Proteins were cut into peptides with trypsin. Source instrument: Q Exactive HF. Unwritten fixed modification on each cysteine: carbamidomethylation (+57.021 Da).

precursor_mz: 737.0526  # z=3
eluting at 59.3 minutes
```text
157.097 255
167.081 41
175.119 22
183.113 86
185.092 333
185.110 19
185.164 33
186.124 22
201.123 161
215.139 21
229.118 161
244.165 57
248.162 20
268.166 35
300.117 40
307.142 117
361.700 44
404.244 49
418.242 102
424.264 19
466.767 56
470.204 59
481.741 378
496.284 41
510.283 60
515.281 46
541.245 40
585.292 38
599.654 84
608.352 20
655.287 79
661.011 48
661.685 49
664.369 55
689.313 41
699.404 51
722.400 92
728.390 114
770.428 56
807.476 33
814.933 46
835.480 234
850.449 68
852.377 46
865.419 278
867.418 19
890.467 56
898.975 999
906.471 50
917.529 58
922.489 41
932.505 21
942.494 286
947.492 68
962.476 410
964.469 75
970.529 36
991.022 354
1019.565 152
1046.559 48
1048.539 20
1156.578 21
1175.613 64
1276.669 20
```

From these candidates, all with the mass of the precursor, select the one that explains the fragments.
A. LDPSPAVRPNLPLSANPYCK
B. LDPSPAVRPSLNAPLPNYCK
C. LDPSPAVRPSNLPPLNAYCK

C, peptide LDPSPAVRPSNLPPLNAYCK. Tally of matched b and y ions: 9 for A, 11 for B and 14 for C.

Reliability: 0.99
Fragment ions: 157.097 PS-CO internal | 167.081 PS-H2O internal | 185.092 PS internal | 201.123 a2 | 229.118 b2 | 268.166 PAV internal | 300.117 DPS internal | 307.142 y2 | 424.264 PAVR internal | 470.204 y3 | 481.741 y8++ | 541.245 y4 | 608.352 PSPAVR internal | 655.287 y5 | 661.011 y18+++ | 814.933 y14++ | 850.449 y15++ | 865.419 y7 | 890.467 y16-NH3++ | 898.975 y16++ | 942.494 y17++ | 962.476 y8 | 991.022 y18++ | 1048.539 y19++